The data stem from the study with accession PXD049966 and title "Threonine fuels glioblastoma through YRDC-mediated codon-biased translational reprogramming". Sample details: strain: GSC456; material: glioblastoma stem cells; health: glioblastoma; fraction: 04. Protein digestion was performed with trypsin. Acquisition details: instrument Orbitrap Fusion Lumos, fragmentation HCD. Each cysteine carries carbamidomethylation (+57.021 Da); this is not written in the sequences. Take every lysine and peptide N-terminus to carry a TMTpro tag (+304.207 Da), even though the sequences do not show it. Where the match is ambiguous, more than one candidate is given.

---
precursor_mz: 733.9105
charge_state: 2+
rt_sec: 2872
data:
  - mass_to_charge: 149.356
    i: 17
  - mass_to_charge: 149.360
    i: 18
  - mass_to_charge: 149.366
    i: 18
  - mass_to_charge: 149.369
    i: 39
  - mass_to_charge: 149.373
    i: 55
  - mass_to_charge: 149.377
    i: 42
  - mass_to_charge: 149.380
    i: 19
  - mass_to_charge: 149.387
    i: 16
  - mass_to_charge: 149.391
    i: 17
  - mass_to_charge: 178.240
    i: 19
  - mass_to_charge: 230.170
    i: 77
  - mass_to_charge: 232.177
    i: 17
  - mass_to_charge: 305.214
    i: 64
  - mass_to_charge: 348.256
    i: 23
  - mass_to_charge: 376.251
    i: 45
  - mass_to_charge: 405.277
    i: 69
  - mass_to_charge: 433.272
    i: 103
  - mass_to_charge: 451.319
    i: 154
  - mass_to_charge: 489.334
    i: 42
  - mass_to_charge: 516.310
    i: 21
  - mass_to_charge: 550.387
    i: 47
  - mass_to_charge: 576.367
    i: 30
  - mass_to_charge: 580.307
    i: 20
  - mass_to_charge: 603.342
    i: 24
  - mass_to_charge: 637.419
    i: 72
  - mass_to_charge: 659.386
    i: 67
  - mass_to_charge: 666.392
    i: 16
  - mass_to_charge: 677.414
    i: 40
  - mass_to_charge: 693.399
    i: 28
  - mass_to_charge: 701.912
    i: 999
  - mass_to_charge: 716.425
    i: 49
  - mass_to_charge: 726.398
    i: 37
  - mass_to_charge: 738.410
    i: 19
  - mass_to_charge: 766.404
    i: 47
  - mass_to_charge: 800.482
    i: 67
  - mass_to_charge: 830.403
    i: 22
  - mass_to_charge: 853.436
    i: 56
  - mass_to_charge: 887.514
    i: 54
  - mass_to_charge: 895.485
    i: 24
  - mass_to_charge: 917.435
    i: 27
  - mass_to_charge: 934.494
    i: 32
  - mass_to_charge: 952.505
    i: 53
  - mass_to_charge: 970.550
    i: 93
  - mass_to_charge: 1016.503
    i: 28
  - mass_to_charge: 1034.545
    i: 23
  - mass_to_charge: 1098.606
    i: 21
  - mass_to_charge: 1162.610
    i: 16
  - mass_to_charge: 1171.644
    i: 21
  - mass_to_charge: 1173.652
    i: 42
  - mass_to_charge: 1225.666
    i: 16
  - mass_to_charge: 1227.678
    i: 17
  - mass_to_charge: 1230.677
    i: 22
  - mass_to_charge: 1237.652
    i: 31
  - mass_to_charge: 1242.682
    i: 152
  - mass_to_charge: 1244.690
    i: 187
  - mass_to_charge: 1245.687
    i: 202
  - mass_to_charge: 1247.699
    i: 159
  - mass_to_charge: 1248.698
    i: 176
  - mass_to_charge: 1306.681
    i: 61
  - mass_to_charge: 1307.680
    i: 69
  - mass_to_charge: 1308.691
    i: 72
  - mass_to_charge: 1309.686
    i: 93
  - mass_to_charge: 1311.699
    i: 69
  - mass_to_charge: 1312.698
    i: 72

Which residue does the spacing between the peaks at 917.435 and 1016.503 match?
They sit 99.068 apart, and that matches valine (V) (residue mass 99.068).

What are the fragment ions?
451.319 -> y1 +K; 550.387 -> y2 +V; 637.419 -> y3 +S; 800.482 -> y4 +Y; 887.514 -> y5 +S; 1034.545 -> y6 +M(ox); 433.272 -> b1 +Q; 580.307 -> b2 +M(ox); 830.403 -> b4 +SY; 917.435 -> b5 +S; 1016.503 -> b6 +V; 970.550 -> y6-CH4SO; 516.310 -> b2-CH4SO; 603.342 -> b3-CH4SO; 766.404 -> b4-CH4SO; 853.436 -> b5-CH4SO; 952.505 -> b6-CH4SO; 405.277 -> a1; 701.912 -> precursor-CH4SO++; 305.214 -> intact tag

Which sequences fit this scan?
QM(ox)SYSVK 0.99

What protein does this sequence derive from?
Transmembrane 9 superfamily member 3 (TM9SF3, Q9HD45), residues 190 to 196.

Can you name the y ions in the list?
y1, y2, y3, y4, y5 and y6.

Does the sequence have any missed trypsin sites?
Missed cleavages: none.

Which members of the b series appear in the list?
b1, b2, b4, b5 and b6.